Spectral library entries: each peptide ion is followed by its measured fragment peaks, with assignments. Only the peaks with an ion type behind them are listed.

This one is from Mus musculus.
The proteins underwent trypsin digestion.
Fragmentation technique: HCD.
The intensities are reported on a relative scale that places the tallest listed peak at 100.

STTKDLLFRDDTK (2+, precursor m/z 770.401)
• mz[1122.577]=100 (y9)
• mz[129.102]=90 (y1-H2O)
• mz[248.160]=65 (y2)
• mz[1007.551]=56 (y8)
• mz[1292.647]=51 (b11)
• mz[894.467]=44 (y7)
• mz[230.150]=43 (y2-H2O)
• mz[781.383]=38 (y6)
• mz[761.399]=34 (precursor-H2O^2)
• mz[676.364]=30 (y11^2)
• mz[533.256]=29 (b5)
• mz[625.840]=23 (y10^2)
• mz[1250.673]=23 (y10)
• mz[646.827]=22 (b11^2)
• mz[1104.567]=21 (y9-H2O)
• mz[272.124]=21 (b3-H2O)
• mz[147.113]=19 (y1)
• mz[1351.721]=16 (y11)
• mz[189.087]=15 (b2)
• mz[634.315]=13 (y5)
• mz[646.340]=13 (b6)
• mz[161.092]=12 (a2)
• mz[171.076]=11 (b2-H2O)
• mz[1177.620]=11 (b10)
• mz[130.086]=10 (y1-NH3)
• mz[363.187]=9 (y3)
• mz[726.887]=9 (y12^2)
• mz[667.359]=9 (y11-H2O^2)
• mz[345.176]=8 (y3-H2O)
• mz[515.246]=8 (b5-H2O)
• mz[697.350]=7 (b12^2)
• mz[759.424]=7 (b7)
• mz[989.538]=6 (y8-H2O)
• mz[1393.695]=6 (b12)
• mz[244.129]=5 (int(KD))
• mz[478.214]=5 (y4)
• mz[763.374]=4 (y6-H2O)
• mz[618.345]=4 (a6)
• mz[876.460]=4 (y7-H2O)
• mz[101.107]=4 (imm K)
• mz[458.260]=4 (int(TKDL))
• mz[561.792]=3 (y9^2)
• mz[616.835]=3 (y10-H2O^2)
Posterior probability: 99%